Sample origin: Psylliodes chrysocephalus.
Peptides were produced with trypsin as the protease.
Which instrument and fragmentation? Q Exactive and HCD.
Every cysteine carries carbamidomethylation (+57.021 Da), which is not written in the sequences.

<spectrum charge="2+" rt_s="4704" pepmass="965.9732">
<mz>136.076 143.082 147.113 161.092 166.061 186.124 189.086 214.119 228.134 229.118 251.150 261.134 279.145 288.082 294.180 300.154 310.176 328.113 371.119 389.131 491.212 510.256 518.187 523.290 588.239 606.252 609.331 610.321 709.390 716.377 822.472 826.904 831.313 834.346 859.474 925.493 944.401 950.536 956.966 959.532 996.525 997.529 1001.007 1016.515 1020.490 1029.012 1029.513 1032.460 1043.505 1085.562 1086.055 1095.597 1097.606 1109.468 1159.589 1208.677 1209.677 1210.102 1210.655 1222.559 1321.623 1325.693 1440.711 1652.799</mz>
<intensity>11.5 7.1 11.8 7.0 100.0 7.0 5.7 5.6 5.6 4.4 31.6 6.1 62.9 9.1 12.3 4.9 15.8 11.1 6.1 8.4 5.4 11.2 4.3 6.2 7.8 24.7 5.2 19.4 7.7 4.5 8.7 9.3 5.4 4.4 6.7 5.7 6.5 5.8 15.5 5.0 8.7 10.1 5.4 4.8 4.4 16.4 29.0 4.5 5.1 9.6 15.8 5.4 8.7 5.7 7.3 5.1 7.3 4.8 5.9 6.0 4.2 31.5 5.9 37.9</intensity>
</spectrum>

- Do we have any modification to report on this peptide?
  Yes, specifically formylation on the N-terminus.

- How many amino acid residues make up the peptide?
  Residues: 16.

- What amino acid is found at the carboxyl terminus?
  Residue: lysine (K).

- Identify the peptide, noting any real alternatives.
  [+27.9949]-HLPDDPMFQLVSNVYK
Confidence: 85%
Also possible: anything else (15%)

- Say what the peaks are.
  y_1 147.113, y_2 310.176, y_4 523.290, y_5 610.321, y_6 709.390, y_7 822.472, y_8 950.536, y_9 1097.606, y_11 1325.693, y_12 1440.711, y_14 1652.799, y_14^2 826.904, b_1 166.061, b_2 279.145, b_5 606.252, b_7 834.346, b_8^2 491.212, b_9 1109.468, b_10 1222.559, b_11 1321.623, b_2-H2O 261.134, b_5-H2O 588.239, a_2 251.150, parent-H2O^2 956.966, internal NV-CO 186.124, internal NV 214.119, internal PDD 328.113, internal PMFQLV 716.377, Imm-Y 136.076

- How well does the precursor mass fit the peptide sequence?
  The error is +1.2 ppm relative to the theoretical m/z of 965.9720.

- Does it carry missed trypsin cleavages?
  Count: 0.

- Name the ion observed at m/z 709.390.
  m/z 709.390 = y_6; the last 6 residues (VSNVYK), charge 1+.

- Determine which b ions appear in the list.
  b1, b2, b5, b7, b8, b9, b10 and b11.